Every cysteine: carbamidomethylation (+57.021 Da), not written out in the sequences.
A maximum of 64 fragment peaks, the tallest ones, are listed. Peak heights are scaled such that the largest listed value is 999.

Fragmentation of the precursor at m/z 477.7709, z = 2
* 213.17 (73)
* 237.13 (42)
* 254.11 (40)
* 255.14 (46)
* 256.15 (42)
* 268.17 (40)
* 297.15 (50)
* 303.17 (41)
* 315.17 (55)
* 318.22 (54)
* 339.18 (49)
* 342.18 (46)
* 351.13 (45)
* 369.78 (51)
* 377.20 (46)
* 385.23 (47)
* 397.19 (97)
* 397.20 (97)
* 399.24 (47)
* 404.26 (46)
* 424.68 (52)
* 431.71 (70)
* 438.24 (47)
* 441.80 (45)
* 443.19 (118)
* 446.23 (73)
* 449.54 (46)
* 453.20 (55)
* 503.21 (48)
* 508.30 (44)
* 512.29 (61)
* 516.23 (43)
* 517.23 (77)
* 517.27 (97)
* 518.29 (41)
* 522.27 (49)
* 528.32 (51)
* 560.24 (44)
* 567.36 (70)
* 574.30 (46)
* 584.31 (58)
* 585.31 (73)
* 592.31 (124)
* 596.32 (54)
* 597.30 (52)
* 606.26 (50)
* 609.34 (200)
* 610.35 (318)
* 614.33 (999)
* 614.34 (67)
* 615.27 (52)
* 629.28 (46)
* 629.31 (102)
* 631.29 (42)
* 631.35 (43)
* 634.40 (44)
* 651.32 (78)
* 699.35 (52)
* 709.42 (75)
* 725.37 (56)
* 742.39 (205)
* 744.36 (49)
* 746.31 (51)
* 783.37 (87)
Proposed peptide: VIQPASSPR
Confidence in the match: 0.99
Chemical formula: C41H71N13O13
Bond coverage: 4 of 8
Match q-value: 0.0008
Protein: Complement C4B (Chido/Rodgers blood group) (c4b, A0A8D0CMF4)
Residues the ladder does not order: V1-I2, S6-R9
Peak assignments: y_4 (446.23); y_5 +A (517.27); y_6 +P (614.33); y_7 +Q (742.39); y_2-17 (255.14); y_3-17 (342.18); y_6-18 (596.32); y_6-17 (597.30); y_7-17 (725.37); internal-QPA (297.15)

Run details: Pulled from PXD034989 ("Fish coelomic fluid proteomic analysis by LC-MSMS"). Protein digestion was performed with trypsin. MS instrument: timsTOF Pro.